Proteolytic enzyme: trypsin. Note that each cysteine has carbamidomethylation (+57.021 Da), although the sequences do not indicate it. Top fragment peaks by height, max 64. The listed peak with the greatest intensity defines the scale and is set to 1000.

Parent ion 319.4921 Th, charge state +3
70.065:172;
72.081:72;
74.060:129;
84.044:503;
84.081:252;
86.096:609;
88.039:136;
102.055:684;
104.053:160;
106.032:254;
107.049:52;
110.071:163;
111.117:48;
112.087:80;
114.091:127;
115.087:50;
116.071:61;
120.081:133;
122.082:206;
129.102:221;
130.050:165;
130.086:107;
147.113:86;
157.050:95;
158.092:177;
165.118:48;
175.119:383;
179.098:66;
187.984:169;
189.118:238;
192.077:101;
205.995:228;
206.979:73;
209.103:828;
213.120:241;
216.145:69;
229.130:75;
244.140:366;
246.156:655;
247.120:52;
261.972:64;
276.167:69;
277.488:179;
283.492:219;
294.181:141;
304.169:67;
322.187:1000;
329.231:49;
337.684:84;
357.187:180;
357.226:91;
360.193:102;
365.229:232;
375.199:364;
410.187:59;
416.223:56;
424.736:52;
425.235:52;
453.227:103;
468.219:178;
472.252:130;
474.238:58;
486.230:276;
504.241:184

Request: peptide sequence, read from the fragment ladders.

The precursor ion at m/z 319.4921 carries charge 3+, so its neutral mass is 955.454 Da.

y fragments, read from the C-terminus, starting with one water and one proton (19.018):
y1 175.119: +156.101 = R
y2 246.156: +71.037 = A
y3 375.199: +129.043 = E
y4 504.241: +129.042 = E
MH+ - last y ion: 452.22 = a gap that this step does not resolve

b ladder from the N-terminus, baseline proton = 1.007:
b2 209.103: +208.096 = tentatively A + H, order unknown
b3 322.187: +113.084 = L/I
b4 453.227: +131.040 = M

Sequence with mass gaps: <gap 208.096>LMEEAR. L is written for L/I.

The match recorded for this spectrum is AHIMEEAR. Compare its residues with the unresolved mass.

208.096 = AH (calculated 208.096)
Whole peptide: calculated 955.455 Da, measured 955.454.

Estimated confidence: 99%
Fragment annotation: 84.044 E-H2O immonium, 86.096 L/I immonium, 102.055 E immonium, 104.053 M immonium, 110.071 H immonium, 112.087 R-NH3 immonium, 158.092 y1-NH3, 175.119 y1, 179.098 y3-H2O++, 209.103 b2, 229.130 y2-NH3, 246.156 y2, 322.187 b3, 357.187 y3-H2O, 375.199 y3, 425.235 a4, 453.227 b4, 486.230 y4-H2O, 504.241 y4